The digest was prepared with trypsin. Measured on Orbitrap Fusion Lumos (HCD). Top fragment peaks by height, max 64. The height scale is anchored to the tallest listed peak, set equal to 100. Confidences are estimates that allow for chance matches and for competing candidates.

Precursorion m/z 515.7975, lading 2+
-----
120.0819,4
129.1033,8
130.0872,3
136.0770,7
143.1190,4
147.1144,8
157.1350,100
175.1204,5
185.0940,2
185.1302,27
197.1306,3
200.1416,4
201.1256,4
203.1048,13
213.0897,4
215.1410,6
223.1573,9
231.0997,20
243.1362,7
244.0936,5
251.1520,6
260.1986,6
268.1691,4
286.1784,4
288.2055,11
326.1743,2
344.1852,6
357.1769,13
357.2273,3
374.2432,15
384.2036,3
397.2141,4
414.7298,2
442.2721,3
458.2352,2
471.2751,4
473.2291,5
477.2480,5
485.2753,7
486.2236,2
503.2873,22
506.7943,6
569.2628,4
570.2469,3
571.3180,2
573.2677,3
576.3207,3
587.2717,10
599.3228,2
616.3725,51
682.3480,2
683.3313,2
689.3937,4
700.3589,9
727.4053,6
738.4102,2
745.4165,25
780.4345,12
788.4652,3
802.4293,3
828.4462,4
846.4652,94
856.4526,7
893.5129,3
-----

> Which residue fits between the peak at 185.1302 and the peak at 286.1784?
That is a gap of 101.0482, so it matches threonine (T) (residue mass 101.0477).

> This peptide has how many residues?
Residue count: 9.

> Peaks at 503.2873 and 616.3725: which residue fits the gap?
With a residue mass of 113.0841, leucine or isoleucine (L/I) matches the gap of 113.0852.

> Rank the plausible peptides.
AITEIENIK (confidence 99%)

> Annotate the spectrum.
y_1 147.11, y_2 260.20, y_3 374.24, y_4 503.29, y_5 616.37, y_6 745.42, y_7 846.47, b_2 185.13, b_3 286.18, y_1-H2O 129.10, y_1-NH3 130.09, y_4-H2O 485.28, y_6-H2O 727.41, y_7-H2O 828.45, y_7-H2O 2+ 414.73, y_8-H2O 2+ 471.28, b_3-H2O 268.17, b_4-H2O 397.21, a_2 157.14, p-H2O 2+ 506.79, int(IT-H2O) 197.13, int(TE-CO) 203.10, int(TE-H2O) 213.09, int(IT) 215.14, int(TE) 231.10, int(EI) 243.14, int(EN) 244.09, int(ITE-H2O) 326.17, int(ITE) 344.19, int(TEIE) 473.23, int(EIEN) 486.22

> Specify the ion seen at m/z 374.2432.
m/z 374.2432 is labelled y_3, which refers to the last 3 residues (NIK), charge 1+.